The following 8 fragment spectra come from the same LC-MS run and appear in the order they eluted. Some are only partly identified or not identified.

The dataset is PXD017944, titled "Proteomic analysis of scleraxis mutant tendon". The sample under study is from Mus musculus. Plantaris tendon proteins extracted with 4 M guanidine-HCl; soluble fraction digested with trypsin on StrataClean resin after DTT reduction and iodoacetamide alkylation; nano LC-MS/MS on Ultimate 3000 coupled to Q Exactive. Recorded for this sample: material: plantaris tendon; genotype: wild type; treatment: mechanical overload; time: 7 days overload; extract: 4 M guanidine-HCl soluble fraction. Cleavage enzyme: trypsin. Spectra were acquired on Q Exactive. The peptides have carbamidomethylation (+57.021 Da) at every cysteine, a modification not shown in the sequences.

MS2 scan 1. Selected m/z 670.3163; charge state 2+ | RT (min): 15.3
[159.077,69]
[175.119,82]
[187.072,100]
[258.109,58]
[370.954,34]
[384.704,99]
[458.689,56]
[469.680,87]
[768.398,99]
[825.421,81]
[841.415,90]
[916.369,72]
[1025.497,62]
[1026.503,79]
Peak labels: 175.119 [y_1], 768.398 [y_8], 384.704 [y_8 2+], 825.421 [y_9], 1025.497 [y_11], 187.072 [b_2], 258.109 [b_3], 159.077 [a_2], 1026.503 [y_11 isotope]
Match: GEAGP(ox)SGPP(ox)GPTGAR
Certainty: speculative

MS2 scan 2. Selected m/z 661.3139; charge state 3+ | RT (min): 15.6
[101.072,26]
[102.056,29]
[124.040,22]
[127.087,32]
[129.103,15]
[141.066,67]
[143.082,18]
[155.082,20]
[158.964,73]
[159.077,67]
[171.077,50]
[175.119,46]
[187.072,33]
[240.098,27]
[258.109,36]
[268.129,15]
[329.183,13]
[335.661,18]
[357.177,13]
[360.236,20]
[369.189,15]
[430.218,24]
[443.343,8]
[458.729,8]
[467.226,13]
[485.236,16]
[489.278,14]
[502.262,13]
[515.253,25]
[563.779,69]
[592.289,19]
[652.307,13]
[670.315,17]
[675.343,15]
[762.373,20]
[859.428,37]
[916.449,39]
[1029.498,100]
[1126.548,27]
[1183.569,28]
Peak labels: 175.119 [y_1], 360.236 [y_3], 489.278 [y_4], 675.343 [y_6], 762.373 [y_7], 859.428 [y_8], 430.218 [y_8 2+], 916.449 [y_9], 458.729 [y_9 2+], 1029.498 [y_10], 515.253 [y_10 2+], 1126.548 [y_11], 563.779 [y_11 2+], 1183.569 [y_12], 592.289 [y_12 2+], 187.072 [b_2], 159.077 [a_2], 127.087 [internal GP-CO], 143.082 [internal P(ox)G-CO], 155.082 [internal GP], 171.077 [internal P(ox)G], 240.098 [internal P(ox)GS-H2O], 258.109 [internal P(ox)GS], 268.129 [internal GPP(ox)], 357.177 [internal P(ox)GSV], 485.236 [internal P(ox)GSVGA], 101.072 [Imm-Q], 102.056 [Imm-E]
Match: GEP(ox)GSVGAQGPP(ox)GPSGEEGKR
Certainty: fair

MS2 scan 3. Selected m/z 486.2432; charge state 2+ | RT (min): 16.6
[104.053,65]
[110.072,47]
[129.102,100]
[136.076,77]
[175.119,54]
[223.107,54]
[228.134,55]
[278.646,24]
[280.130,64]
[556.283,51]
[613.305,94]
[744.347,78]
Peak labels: 175.119 [y_1], 556.283 [y_5], 278.646 [y_5 2+], 613.305 [y_6], 744.347 [y_7], 228.134 [b_3], 104.053 [Imm-M]
Match: AGVMGPP(ox)GNR
Certainty: speculative

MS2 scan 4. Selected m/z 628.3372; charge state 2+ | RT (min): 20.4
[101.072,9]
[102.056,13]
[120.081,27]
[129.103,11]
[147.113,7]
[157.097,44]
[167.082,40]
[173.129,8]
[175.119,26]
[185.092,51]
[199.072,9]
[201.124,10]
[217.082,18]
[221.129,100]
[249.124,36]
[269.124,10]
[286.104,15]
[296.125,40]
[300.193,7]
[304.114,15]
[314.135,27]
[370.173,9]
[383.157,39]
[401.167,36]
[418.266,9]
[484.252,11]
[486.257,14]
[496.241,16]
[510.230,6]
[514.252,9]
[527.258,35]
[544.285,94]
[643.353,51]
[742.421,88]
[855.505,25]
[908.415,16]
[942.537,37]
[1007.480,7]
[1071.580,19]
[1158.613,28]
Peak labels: 175.119 [y_1], 544.285 [y_5], 643.353 [y_6], 742.421 [y_7], 855.505 [y_8], 942.537 [y_9], 1071.580 [y_10], 1158.613 [y_11], 185.092 [b_2], 314.135 [b_3], 401.167 [b_4], 514.252 [b_5], 527.258 [y_5-NH3], 167.082 [b_2-H2O], 296.125 [b_3-H2O], 383.157 [b_4-H2O], 496.241 [b_5-H2O], 157.097 [a_2], 486.257 [a_5], 173.129 [internal SI-CO], 199.072 [internal SE-H2O], 201.124 [internal SI], 217.082 [internal SE], 269.124 [internal PGN], 286.104 [internal SES-H2O], 300.193 [internal SIV], 304.114 [internal SES], 370.173 [internal PGNT], 102.056 [Imm-E]
Match: PSESIVVPGNTR
Certainty: firm
Chemical formula: C53H90N16O19 | Protein: Collagen alpha-1(XII) chain (Col12a1, Q60847) | Position in protein: 1978-1989

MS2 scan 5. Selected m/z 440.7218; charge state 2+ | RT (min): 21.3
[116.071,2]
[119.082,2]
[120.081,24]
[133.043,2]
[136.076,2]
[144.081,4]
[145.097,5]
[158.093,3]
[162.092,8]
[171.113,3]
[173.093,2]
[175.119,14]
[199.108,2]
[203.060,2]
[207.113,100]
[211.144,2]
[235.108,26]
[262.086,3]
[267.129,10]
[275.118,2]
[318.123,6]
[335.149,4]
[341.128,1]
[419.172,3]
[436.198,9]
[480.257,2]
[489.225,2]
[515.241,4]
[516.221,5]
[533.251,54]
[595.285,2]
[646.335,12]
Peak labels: 175.119 [y_1], 335.149 [y_2], 436.198 [y_3], 533.251 [y_4], 267.129 [y_4 2+], 646.335 [y_5], 235.108 [b_2], 158.093 [y_1-NH3], 318.123 [y_2-NH3], 419.172 [y_3-NH3], 515.241 [y_4-H2O], 516.221 [y_4-NH3], 207.113 [a_2], 171.113 [internal PT-CO], 199.108 [internal PT], 211.144 [internal LP], 262.086 [internal TC], 120.081 [Imm-F], 133.043 [Imm-C(cam)]
Match: SFLPTCR
Certainty: firm
Chemical formula: C38H61N11O11S

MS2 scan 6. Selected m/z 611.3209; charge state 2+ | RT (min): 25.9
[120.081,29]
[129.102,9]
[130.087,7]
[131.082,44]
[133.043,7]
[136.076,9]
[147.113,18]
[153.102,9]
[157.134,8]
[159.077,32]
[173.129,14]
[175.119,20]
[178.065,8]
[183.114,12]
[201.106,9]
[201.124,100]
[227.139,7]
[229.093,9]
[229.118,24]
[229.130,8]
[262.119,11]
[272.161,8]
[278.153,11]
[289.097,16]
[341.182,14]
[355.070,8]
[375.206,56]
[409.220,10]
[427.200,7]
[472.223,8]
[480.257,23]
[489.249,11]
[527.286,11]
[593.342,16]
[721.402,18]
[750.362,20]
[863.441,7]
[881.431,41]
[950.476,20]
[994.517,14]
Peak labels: 147.113 [y_1], 278.153 [y_2], 375.206 [y_3], 489.249 [y_4], 750.362 [y_6], 863.441 [y_7], 950.476 [y_8], 159.077 [b_2], 272.161 [b_3], 129.102 [y_1-H2O], 130.087 [y_1-NH3], 472.223 [y_4-NH3], 341.182 [b_4-H2O], 131.082 [a_2], 173.129 [internal IS-CO], 183.114 [internal IS-H2O], 201.124 [internal IS], 229.093 [internal NN], 262.119 [internal FN], 120.081 [Imm-F]
Match: SAISLFNNPMK
Certainty: firm
Chemical formula: C54H88N14O16S | Protein: Asporin (Aspn, Q99MQ4) | Position in protein: 338-348

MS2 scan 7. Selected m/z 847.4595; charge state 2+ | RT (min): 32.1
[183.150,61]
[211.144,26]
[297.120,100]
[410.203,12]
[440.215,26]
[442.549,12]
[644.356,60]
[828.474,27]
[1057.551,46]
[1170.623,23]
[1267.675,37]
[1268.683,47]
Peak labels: 644.356 [y_5], 828.474 [y_7], 1057.551 [y_10], 1170.623 [y_11], 1267.675 [y_12], 297.120 [b_3-NH3], 410.203 [b_4-NH3], 183.150 [internal IP-CO], 211.144 [internal IP], 440.215 [internal PLGGD], 1268.683 [y_12 isotope]
Match: QGQIPLGGDLAPQMLR
Certainty: good
Chemical formula: C73H124N22O22S

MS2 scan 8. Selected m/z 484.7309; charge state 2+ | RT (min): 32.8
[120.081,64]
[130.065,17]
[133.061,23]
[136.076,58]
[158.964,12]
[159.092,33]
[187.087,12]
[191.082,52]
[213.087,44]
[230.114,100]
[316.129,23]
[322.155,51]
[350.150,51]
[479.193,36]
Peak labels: 133.061 [y_1], 230.114 [y_2], 350.150 [b_2], 479.193 [b_3], 213.087 [y_2-NH3], 322.155 [a_2], 316.129 [internal WE], 120.081 [Imm-F], 136.076 [Imm-Y], 159.092 [Imm-W]
Match: YWEIFPN
Certainty: firm
Chemical formula: C49H61N9O12 | Protein: Decorin (Dcn, P28654) | Position in protein: 331-337